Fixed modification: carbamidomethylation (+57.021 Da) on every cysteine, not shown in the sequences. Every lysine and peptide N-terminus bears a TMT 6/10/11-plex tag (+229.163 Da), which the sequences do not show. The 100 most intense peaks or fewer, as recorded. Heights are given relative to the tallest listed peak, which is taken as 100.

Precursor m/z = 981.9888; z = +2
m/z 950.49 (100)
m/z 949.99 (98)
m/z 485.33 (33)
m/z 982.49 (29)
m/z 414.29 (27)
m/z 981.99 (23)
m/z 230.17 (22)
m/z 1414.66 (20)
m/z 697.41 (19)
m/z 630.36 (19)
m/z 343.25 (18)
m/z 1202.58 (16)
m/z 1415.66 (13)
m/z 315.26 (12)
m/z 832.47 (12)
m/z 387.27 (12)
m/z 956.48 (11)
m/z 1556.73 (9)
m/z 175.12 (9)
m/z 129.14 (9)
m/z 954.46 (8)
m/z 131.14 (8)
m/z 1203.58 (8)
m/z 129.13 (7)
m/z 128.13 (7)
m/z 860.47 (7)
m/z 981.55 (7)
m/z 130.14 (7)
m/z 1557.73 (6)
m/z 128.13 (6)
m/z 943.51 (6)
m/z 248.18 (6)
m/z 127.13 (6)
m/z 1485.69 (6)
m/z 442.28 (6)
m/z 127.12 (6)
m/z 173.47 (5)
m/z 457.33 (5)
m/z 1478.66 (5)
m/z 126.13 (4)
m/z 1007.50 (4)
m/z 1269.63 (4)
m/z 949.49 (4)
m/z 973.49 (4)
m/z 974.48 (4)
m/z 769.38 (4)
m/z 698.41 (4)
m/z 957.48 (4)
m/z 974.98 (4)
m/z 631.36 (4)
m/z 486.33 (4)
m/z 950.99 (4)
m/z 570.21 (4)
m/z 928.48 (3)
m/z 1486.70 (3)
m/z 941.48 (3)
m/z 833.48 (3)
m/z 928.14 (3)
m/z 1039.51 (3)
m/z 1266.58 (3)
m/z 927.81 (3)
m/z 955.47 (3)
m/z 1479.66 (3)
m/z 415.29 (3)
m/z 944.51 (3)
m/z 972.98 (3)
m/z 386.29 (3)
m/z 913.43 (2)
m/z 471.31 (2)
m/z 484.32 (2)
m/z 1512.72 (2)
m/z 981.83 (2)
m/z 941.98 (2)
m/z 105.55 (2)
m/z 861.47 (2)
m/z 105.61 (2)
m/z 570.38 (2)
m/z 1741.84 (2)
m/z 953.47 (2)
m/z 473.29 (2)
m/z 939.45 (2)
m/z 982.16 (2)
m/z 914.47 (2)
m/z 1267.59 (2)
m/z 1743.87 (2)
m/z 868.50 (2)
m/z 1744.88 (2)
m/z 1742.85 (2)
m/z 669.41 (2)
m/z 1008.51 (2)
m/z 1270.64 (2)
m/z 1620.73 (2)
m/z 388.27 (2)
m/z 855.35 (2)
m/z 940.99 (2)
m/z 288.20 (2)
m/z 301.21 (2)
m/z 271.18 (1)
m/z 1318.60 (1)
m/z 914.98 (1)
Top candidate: IAAPDYM[Oxidation]PNDQDVLR (prob. 0.99)
Molecular formula: C82[13C]4H136N21[15N]O28S | Mass error: -4.5 ppm | Share of listed intensity explained: 87% | Cleavages seen: 10 of 14 | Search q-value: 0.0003 | Protein match: Uncharacterized protein (CTHT_0022920, G0S4I2) | Location: 162-176 | Neutral mass: 1961.963 Da
Peak labels: 950.49 -> precursor-CH4SO^2+ 13C, 949.99 -> precursor-CH4SO^2+, 485.33 -> b3, 982.49 -> precursor^2+ 13C, 414.29 -> b2, 981.99 -> precursor^2+, 230.17 -> cleaved tag, 1414.66 -> y12-CH4SO, 697.41 -> b5, 630.36 -> y5, 343.25 -> b1, 1202.58 -> y10-CH4SO, 1415.66 -> y12-CH4SO 13C, 315.26 -> a1, 832.47 -> a6, 387.27 -> y3, 956.48 -> y8, 1556.73 -> y14-CH4SO, 175.12 -> y1, 129.14 -> tag reporter, 131.14 -> tag reporter, 1203.58 -> y10-CH4SO 13C, 129.13 -> tag reporter, 128.13 -> tag reporter, 860.47 -> b6, 130.14 -> tag reporter, 1557.73 -> y14-CH4SO 13C, 128.13 -> tag reporter, 943.51 -> b7-CH4SO, 127.13 -> tag reporter, 1485.69 -> y13-CH4SO, 127.12 -> tag reporter, 457.33 -> a3, 1478.66 -> y12, 126.13 -> tag reporter, 1007.50 -> b7, 1269.63 -> b10-CH4SO, 973.49 -> precursor-NH3^2+, 698.41 -> b5 13C, 957.48 -> y8 13C, 631.36 -> y5 13C, 486.33 -> b3 13C, 950.99 -> precursor-CH4SO^2+ 13C2, 570.21 -> int PNDQD, 1486.70 -> y13-CH4SO 13C, 833.48 -> a6 13C, 1039.51 -> y9-CH4SO, 1266.58 -> y10, 1479.66 -> y12 13C, 415.29 -> b2 13C, 944.51 -> b7-CH4SO 13C, 972.98 -> precursor-H2O^2+, 386.29 -> a2, 1512.72 -> b12-CH4SO, 861.47 -> b6 13C, 939.45 -> y8-NH3, 1267.59 -> y10 13C, 669.41 -> a5, 1008.51 -> b7 13C, 1270.64 -> b10-CH4SO 13C, 1620.73 -> y14, 388.27 -> y3 13C, 288.20 -> y2, 271.18 -> y2-NH3

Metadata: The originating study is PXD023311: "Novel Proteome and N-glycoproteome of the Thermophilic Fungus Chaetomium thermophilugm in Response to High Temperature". The sample under study is from Thermochaetoides thermophila. Recorded for this sample: strain: CGMCC 3.17990; material: mycelium; medium: CCM medium; time: 3 days growth; temperature: 30, 50 and 55 °C mixed in one TMT set; fraction: 8. The sample was digested using trypsin. MS2 spectra: HCD, acquired on Q Exactive Plus.